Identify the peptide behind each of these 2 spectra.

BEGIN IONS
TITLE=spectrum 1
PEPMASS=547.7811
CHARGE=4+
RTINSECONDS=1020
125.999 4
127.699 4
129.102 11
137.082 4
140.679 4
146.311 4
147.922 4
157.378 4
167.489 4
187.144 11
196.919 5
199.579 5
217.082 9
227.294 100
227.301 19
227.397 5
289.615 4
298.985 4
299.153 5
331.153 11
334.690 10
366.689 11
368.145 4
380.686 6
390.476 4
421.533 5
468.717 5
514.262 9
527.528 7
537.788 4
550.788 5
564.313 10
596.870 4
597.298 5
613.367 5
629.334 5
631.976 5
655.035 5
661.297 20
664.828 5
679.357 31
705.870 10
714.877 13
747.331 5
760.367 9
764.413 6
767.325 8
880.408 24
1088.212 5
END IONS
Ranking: {"IRDEM[+15.9949]VATEQERTPLQQK": "strong"}
Mods: oxidation on M5
Calculated mass: 2187.0954 Da
Precursor error: -0.0 ppm
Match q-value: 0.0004
Protein: Sarcoplasmic/endoplasmic reticulum calcium ATPase 2 (ATP2A2, P16615)
Precursor neutral mass: 2187.095 Da
Residues the ladder does not order: I1-E4, T8-E9, Q10-T13, P14-K18
Fragment ions:
y5 613.367
y9++ 564.313
y11++ 679.357
y12++ 714.877
y13++ 764.413
b4 514.262
b5 661.297
b5++ 331.153
b6 760.367
b6++ 380.686
y1-H2O 129.102
y12-H2O++ 705.870
b5-CH4SO 597.298

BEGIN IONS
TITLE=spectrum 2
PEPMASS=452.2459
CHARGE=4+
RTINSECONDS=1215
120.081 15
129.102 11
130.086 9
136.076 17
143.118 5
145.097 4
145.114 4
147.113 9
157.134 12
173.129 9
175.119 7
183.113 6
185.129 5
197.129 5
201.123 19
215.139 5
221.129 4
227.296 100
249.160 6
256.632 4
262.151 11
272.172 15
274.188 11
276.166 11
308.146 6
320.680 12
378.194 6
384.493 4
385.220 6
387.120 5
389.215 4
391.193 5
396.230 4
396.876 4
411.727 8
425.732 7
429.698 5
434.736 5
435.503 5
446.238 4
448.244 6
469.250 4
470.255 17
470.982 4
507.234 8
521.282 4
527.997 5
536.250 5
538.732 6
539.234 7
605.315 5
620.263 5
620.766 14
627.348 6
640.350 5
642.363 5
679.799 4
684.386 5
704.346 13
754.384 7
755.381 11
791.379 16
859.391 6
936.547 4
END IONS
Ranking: {"DIRTPNGLAIDHRAEK": "strong"}
Mods: none
Calculated mass: 1804.9544 Da
Precursor error: +0.1 ppm
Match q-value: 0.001
Protein: Prolow-density lipoprotein receptor-related protein 1 (LRP1, Q07954)
Precursor neutral mass: 1804.954 Da
Residues the ladder does not order: D1-R3, T4-G7, H12-E15
Fragment ions:
y1 147.113
y5 640.350
y5++ 320.680
y6 755.381
y6++ 378.194
y7++ 434.736
y8++ 470.255
b3 385.220
b7 754.384
y1-H2O 129.102
y1-NH3 130.086
a2 201.123
RTPN internal 469.250

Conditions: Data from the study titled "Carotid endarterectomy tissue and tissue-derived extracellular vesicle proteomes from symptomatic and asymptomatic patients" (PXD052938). Sample: Homo sapiens. Protein digestion was performed with trypsin. Fragmentation: HCD; instrument: Orbitrap Exploris 480.